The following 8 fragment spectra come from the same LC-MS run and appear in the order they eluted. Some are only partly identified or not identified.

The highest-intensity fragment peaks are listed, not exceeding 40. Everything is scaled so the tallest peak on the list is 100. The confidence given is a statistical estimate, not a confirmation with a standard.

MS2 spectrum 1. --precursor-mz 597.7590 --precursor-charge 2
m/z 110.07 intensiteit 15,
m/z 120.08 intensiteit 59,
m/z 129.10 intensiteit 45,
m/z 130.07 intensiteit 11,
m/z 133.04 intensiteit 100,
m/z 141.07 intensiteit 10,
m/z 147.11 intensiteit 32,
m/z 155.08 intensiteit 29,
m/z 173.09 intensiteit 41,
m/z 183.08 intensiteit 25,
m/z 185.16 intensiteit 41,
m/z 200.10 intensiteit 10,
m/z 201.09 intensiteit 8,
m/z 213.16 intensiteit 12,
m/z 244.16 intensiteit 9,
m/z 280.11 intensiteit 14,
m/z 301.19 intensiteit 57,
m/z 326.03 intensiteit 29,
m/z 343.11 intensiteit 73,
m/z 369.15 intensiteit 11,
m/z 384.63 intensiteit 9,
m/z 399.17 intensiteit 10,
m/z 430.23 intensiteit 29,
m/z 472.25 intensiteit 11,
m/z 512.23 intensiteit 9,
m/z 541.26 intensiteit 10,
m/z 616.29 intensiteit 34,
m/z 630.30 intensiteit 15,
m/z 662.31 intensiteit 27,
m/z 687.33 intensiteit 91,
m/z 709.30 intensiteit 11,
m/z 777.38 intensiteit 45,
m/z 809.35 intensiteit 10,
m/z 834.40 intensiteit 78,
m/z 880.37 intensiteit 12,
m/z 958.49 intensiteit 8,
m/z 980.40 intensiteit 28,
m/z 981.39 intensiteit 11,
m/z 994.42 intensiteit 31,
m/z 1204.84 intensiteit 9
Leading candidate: EAC(cam)FAE(cam)EGPK
Est. probability: 0.75
Marked peaks: 133.04 imm C(cam); 687.33 y6; 834.40 y7; 343.11 b3-H2O; 120.08 imm F; 301.19 y3; 129.10 y1-H2O; 173.09 a2; 616.29 y5; 147.11 y1; 994.42 y8; 430.23 y4; 155.08 internal GP; 183.08 b2-H2O; 244.16 y2; 201.09 b2

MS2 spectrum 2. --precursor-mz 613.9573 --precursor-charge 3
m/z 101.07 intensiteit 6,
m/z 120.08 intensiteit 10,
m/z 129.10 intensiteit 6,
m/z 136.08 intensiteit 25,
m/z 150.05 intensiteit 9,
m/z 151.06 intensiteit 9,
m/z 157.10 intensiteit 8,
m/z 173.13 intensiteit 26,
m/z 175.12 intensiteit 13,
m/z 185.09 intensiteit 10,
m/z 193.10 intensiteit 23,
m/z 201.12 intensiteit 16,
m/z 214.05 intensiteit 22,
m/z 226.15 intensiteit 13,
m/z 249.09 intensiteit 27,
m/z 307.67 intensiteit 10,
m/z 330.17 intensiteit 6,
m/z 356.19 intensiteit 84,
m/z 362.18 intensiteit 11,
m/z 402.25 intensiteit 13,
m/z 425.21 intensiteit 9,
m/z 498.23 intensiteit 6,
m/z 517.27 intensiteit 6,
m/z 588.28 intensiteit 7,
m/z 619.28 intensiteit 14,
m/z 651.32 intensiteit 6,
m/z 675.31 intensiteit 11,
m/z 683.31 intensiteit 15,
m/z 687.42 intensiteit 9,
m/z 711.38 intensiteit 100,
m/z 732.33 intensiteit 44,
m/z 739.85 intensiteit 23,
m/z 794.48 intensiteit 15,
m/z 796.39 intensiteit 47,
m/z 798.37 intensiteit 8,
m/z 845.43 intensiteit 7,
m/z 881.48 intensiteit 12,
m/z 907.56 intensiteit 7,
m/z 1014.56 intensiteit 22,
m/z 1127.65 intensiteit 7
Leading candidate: TM(ox)LLQPGESLGSYSYR with a sodium ion in place of a proton (+21.982 Da); the site is not settled
Est. probability: 0.90
Marked peaks: 796.39 y14++; 732.33 y6; 249.09 b2; 136.08 imm Y; 739.85 y13++; 683.31 y12++; 619.28 y11++; 175.12 y1; 675.31 y5; 362.18 b3; 185.09 b2-CH4SO; 425.21 y3; 588.28 y4; 101.07 imm Q

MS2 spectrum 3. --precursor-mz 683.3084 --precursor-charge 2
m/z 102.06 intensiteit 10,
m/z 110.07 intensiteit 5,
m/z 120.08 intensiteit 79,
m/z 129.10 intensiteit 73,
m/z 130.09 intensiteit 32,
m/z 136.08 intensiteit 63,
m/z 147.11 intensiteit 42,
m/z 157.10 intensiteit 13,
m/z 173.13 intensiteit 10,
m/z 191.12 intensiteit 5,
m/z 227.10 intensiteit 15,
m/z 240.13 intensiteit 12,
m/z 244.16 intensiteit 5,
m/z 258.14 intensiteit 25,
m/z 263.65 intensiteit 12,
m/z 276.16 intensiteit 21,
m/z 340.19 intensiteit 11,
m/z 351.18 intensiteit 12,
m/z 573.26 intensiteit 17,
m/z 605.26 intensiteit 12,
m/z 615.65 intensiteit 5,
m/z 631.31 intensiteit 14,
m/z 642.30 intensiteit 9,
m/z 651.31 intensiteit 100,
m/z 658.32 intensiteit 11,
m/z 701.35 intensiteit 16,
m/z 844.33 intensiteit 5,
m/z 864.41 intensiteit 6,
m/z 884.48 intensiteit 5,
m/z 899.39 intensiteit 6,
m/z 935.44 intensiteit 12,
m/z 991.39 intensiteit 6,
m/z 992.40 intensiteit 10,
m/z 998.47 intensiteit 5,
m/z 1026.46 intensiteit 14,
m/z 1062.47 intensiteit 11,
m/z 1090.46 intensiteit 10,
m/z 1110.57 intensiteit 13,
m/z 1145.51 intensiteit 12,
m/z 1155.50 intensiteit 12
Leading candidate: GVM(ox)DNFAAFVEK with a sodium ion in place of a proton (+21.982 Da) (unlocalised)
Est. probability: 0.90
Marked peaks: 651.31 precursor-CH4SO++; 120.08 imm F; 129.10 a2; 147.11 y1; 130.09 y1-NH3; 258.14 y2-H2O; 276.16 y2; 573.26 y10-CH4SO++; 1026.46 b10-CH4SO; 157.10 b2; 240.13 b3-CH4SO; 605.26 y10++; 1062.47 y9; 102.06 imm E; 1090.46 b10; 991.39 b9; 844.33 b8

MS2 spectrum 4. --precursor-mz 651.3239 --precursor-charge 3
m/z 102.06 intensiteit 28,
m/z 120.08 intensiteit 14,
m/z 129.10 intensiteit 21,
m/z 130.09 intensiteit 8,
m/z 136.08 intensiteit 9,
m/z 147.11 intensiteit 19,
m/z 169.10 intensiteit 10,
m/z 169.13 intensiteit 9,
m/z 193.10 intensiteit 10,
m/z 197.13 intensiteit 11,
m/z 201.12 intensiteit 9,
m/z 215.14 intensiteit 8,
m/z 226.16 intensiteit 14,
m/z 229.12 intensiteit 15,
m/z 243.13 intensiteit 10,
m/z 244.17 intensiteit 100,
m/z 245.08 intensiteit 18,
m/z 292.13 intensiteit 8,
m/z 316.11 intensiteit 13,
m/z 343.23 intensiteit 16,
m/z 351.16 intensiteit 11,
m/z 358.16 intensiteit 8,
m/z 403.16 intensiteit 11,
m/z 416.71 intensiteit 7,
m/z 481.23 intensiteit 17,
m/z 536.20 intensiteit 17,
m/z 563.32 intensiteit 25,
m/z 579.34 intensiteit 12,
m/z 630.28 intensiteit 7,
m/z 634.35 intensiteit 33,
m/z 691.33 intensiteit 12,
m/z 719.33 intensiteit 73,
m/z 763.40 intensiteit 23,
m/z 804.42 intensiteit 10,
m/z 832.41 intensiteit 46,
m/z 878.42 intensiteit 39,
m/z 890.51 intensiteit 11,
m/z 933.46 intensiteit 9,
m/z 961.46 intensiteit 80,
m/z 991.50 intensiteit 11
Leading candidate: no confident match

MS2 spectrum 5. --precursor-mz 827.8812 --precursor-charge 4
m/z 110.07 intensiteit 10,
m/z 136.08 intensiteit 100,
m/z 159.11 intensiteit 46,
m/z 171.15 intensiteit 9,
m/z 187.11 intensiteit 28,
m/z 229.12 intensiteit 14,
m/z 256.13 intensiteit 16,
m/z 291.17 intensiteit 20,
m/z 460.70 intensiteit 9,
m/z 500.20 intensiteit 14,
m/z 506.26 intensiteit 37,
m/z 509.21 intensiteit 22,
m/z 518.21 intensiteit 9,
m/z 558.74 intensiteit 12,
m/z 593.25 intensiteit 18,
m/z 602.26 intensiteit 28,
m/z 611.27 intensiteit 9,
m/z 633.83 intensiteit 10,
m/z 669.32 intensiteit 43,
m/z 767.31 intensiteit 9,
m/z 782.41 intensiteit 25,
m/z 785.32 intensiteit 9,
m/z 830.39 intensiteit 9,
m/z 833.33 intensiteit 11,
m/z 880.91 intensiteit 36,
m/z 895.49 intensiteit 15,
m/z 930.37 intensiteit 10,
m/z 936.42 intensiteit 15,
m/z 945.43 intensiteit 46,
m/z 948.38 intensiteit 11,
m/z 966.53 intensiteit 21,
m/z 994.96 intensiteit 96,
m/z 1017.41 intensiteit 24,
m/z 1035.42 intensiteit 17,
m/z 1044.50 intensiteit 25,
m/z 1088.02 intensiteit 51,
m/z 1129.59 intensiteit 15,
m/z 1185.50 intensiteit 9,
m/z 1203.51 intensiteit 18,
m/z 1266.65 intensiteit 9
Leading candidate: SPHW(diox)GSTYSVSVVETDYDHYALLYSQGSK
Est. probability: 0.80
Marked peaks: 136.08 imm Y; 994.96 y17++; 1088.02 y19++; 945.43 y16++; 159.11 internal SV-CO; 669.32 y6; 506.26 y5; 880.91 y15++; 602.26 b11-H2O++; 187.11 internal SV; 782.41 y7; 1044.50 y18++; 1017.41 b9-H2O; 509.21 b9-H2O++; 966.53 y9; 291.17 y3; 1203.51 b11-H2O; 1035.42 b9; 936.42 y16-H2O++; 1129.59 y10; 895.49 y8; 229.12 internal VE; 558.74 b10-H2O++; 948.38 b8; 930.37 b8-H2O; 633.83 y11++; 110.07 imm H; 767.31 b7-H2O; 518.21 b9++; 830.39 y14++; 785.32 b7; 611.27 b11++; 1266.65 y11

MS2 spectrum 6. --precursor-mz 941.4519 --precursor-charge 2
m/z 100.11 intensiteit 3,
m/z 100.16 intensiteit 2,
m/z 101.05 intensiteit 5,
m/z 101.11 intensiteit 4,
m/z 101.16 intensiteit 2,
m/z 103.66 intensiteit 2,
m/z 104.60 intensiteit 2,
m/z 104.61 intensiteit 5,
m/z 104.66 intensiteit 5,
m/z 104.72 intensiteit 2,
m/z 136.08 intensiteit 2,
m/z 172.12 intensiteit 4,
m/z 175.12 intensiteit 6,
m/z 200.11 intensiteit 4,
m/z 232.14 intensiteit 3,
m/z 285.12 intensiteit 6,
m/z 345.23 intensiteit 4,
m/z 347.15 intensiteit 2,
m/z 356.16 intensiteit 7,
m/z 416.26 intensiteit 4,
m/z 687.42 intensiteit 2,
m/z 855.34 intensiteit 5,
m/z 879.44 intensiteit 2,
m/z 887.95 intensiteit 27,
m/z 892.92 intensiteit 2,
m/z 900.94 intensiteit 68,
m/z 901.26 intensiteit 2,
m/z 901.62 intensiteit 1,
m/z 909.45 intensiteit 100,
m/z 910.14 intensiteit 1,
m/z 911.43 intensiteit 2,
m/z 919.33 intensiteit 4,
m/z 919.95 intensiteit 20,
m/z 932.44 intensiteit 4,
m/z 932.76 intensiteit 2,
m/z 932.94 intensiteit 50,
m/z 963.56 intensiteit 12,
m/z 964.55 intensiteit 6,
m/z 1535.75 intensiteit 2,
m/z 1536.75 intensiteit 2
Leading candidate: (carb)-RM(ox)PC(cam)AEDYLSVVLNR
Est. probability: 0.40
Marked peaks: 909.45 precursor-CH4SO++; 932.94 precursor-NH3++; 963.56 y8; 175.12 y1; 855.34 b7-CH4SO; 919.33 b7; 200.11 b1; 932.44 precursor-H2O++; 172.12 a1; 136.08 imm Y; 1536.75 y13 13C; 687.42 y6; 347.15 b2; 1535.75 y13

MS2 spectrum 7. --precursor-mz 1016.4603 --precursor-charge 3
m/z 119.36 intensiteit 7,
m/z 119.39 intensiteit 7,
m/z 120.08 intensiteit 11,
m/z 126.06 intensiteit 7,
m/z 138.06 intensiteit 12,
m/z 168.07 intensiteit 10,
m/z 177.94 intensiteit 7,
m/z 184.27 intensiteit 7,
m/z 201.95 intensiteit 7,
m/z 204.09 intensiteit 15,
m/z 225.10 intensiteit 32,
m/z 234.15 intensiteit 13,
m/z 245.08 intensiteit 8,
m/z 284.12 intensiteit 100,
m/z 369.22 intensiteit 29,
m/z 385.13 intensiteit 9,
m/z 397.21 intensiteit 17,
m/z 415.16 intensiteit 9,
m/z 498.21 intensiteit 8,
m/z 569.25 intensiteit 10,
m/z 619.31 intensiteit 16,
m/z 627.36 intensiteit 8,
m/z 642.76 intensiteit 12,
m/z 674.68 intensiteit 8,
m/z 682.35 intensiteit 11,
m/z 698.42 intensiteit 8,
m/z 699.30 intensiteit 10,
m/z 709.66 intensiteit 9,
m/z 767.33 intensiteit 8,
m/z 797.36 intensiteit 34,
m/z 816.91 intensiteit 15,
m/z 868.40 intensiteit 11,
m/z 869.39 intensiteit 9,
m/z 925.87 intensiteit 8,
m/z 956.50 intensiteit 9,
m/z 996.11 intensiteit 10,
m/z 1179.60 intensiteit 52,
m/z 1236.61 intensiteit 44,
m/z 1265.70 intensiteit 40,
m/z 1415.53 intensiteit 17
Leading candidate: SHC(cam)LAEVENDEMPADLPSLAADYVE(cam)SK
Est. probability: 0.30
Marked peaks: 284.12 internal PAD; 1236.61 y11; 797.36 b7; 225.10 b2; 369.22 internal PSLA; 397.21 internal PADL; 1415.53 b12; 816.91 y15++; 234.15 y2; 642.76 b11++; 682.35 y5; 868.40 y7; 569.25 b5; 385.13 b3; 415.16 internal MPAD; 498.21 b4

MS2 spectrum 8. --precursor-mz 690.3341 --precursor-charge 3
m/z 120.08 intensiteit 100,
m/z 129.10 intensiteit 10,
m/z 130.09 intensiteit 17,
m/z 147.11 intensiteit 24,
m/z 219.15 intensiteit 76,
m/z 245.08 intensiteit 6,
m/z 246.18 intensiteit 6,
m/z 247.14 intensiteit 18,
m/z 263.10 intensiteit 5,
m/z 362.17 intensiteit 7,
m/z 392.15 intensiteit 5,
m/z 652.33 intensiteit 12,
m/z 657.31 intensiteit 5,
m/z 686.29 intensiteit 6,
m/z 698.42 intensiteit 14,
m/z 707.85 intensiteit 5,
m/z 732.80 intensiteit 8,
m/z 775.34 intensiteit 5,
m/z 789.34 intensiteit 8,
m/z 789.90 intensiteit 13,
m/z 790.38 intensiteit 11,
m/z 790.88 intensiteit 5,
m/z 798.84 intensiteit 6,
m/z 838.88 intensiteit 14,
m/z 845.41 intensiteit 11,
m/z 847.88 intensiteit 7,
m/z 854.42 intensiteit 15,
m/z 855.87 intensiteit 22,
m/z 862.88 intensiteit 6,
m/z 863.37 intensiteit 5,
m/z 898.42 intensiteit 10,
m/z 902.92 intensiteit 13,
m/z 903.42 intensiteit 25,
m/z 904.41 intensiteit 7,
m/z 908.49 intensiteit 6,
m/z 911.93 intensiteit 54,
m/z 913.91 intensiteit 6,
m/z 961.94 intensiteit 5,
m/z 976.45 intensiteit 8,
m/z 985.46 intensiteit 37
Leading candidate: VFDEFQPLVEEPQNLVK, carrying a calcium ion in place of two protons (+37.947 Da) at an undetermined site
Est. probability: 0.90
Marked peaks: 120.08 imm F; 219.15 a2; 911.93 y15++; 985.46 y16++; 903.42 y15-NH3++; 147.11 y1; 247.14 b2; 130.09 y1-NH3; 854.42 y14++; 698.42 y6; 902.92 y15-H2O++; 789.90 y13++; 652.33 y11++; 845.41 y14-H2O++; 129.10 y1-H2O; 362.17 b3; 246.18 y2; 245.08 internal DE; 657.31 y16+++; 263.10 internal FD; 707.85 y12-NH3++; 392.15 internal FDE

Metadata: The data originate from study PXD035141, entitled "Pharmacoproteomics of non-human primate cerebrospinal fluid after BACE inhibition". The sample material stems from Macaca mulatta. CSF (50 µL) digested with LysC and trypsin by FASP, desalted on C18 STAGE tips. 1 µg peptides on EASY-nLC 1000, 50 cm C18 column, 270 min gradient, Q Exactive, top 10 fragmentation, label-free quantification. Sample conditions: material: cerebrospinal fluid. Protein digestion was performed with trypsin. The measurements used Q Exactive as the mass spectrometer and HCD for fragmentation.